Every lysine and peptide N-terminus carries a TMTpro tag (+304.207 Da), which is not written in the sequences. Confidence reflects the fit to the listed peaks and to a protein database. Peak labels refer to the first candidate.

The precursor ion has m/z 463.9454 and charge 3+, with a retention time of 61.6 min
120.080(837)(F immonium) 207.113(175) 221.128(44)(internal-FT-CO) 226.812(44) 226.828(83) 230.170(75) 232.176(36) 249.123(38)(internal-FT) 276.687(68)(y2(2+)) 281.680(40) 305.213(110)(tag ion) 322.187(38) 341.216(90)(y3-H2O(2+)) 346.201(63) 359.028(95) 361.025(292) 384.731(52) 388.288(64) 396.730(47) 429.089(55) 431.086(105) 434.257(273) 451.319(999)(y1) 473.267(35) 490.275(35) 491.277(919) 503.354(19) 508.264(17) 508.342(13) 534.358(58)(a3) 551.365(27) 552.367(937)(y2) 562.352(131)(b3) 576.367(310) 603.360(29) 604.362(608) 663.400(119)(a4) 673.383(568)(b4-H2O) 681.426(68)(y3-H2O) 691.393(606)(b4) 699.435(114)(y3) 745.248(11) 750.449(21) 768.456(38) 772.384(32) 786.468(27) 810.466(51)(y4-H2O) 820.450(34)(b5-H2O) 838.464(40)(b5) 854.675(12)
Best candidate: LSGEFTK, high
Cleavages seen: 4 of 6
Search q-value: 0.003
Species: Bdellovibrio bacteriovorus
Observed mass: 1388.814 Da

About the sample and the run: Material from Bdellovibrio bacteriovorus HD100 was analysed. The sample: strain: HD100 and K-12 MG1655; material: cell pellet; genotype: wild type; medium: Ca/HEPES buffer. Proteins were subjected to digestion with trypsin. Data acquired on Orbitrap Fusion Lumos.